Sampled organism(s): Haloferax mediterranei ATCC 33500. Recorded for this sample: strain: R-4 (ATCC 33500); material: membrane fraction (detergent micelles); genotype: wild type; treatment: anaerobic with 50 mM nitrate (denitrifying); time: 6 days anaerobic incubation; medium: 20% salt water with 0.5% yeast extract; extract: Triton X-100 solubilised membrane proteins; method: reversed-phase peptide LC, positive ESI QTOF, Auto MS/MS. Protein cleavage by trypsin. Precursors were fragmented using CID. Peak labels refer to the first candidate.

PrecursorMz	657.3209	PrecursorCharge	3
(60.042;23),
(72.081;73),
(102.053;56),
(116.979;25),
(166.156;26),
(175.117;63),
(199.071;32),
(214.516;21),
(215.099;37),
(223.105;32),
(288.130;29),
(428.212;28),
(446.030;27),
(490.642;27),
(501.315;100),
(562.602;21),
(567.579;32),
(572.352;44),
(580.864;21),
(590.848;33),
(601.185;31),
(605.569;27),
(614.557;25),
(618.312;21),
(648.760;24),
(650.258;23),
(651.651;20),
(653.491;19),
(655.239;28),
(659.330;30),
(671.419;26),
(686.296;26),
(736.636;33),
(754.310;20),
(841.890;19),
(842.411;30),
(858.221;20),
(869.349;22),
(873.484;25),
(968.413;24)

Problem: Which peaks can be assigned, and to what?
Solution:
  175.12 y1 +R
  501.32 y4 +PTK
  572.35 y5 +A
  671.42 y6 +V
  873.48 y8 +SD
  841.89 y15++
  288.13 b2 +TW
  655.24 b5 +DHD
  754.31 b6 +V
  869.35 b7 +D
  968.41 b8 +V
  650.26 b11++ +ESD
  651.65 parent-NH3+++
  72.08 immonium V

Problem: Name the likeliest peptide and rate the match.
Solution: TWDHDVDVESDVAPTKR - 0.90

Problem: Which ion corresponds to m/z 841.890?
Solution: What appears at m/z 841.890 is y15++, namely the last 15 residues (DHDVDVESDVAPTKR), charge 2+.

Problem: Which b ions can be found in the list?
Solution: b2, b5, b6, b7, b8 and b11.

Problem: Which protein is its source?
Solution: Uncharacterized protein (HFX_0932, I3R341), residues 47 to 63.